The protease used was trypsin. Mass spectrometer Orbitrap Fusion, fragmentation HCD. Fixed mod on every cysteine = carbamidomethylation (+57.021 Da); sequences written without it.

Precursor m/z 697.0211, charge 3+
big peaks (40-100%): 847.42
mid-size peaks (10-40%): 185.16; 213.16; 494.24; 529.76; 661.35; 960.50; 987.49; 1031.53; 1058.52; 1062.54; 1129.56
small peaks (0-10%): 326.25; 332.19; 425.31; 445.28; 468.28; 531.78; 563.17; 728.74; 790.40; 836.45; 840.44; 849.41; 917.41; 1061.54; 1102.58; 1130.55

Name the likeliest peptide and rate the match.
VILVNDADM[+15.9949]AALGESELGAGK - high

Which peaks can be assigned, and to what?
847.42 -> y(9) | 960.50 -> y(10) | 1129.56 -> b(11) | 987.49 -> b(9) | 661.35 -> y(7) | 213.16 -> b(2) | 1031.53 -> y(11) | 185.16 -> a(2) | 1058.52 -> b(10) | 790.40 -> y(8) | 326.25 -> b(3) | 840.44 -> b(8) | 332.19 -> y(4) | 1102.58 -> y(12) | 445.28 -> y(5) | 425.31 -> b(4)